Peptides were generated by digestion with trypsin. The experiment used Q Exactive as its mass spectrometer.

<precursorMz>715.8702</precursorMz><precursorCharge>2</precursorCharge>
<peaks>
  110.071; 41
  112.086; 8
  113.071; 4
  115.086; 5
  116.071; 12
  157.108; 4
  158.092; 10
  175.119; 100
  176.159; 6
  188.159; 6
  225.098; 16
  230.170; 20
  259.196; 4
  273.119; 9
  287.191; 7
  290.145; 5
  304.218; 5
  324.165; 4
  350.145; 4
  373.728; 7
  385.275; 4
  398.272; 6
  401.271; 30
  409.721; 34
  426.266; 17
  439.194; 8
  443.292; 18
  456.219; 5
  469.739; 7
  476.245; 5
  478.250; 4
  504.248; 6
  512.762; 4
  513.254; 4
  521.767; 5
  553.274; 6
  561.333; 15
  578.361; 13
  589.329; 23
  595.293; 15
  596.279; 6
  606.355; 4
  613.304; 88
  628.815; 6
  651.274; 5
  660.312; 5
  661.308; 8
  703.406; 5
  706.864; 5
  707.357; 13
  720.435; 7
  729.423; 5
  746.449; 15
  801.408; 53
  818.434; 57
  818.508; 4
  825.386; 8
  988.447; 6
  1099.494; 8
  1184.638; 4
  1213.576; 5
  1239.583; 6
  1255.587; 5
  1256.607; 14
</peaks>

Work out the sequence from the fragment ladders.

A precursor at m/z 715.8702 with charge 2+ means a neutral mass of 1429.726 Da.

y series, read from the C-terminus, starting from water plus a proton (19.018):
y1 175.119: +156.101 = R
y2 290.145: +115.026 = D
y4 476.245: +186.100 = maybe S + V; order not shown
y5 613.304: +137.059 = H
y7 825.386: +212.082 = maybe D + P; order not shown
y8 988.447: +163.061 = Y
Remainder from the last y ion to MH+: 442.29 = maybe G + R, or N + V, after taking off the terminal +229.16; order not shown

With a proton (1.007) as the starting point, the b ladder from the N-terminus reads:
b1 287.191: +286.184 = G with the terminal +229.16
b2 443.292: +156.101 = R
b3 606.355: +163.063 = Y
b4 703.406: +97.051 = P
b5 818.434: +115.028 = D

So far the sequence reads [TMT6plex]-GRYPDH<186.100>DR, with masses in place of the unread parts.

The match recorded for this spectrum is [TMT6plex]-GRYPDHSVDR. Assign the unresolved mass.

186.100 = SV (calculated 186.100)
Total: 1429.727 Da calculated, 1429.726 Da from the precursor.

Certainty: very high
Peak labels: 110.071 [immonium H]; 112.086 [immonium R-NH3]; 157.108 [y1-H2O+]; 158.092 [y1-NH3+]; 175.119 [y1+]; 225.098 [int HS]; 230.170 [tag ion]; 259.196 [a1+]; 273.119 [y2-NH3+]; 287.191 [b1+]; 290.145 [y2+]; 324.165 [int HSV]; 350.145 [int PDH]; 409.721 [b5++]; 426.266 [b2-NH3+]; 439.194 [int DHSV]; 443.292 [b2+]; 469.739 [b6-NH3++]; 476.245 [y4+]; 478.250 [b6++]; 512.762 [b7-H2O++]; 513.254 [b7-NH3++]; 521.767 [b7++]; 578.361 [a3+]; 589.329 [b3-NH3+]; 595.293 [y5-H2O+]; 596.279 [y5-NH3+]; 606.355 [b3+]; 613.304 [y5+]; 628.815 [b9++]; 651.274 [int PDHSVD]; 703.406 [b4+]; 706.864 [prec-H2O++]; 707.357 [prec-NH3++]; 801.408 [b5-NH3+]; 818.434 [b5+]; 825.386 [y7+]; 988.447 [y8+]; 1239.583 [b9-NH3+]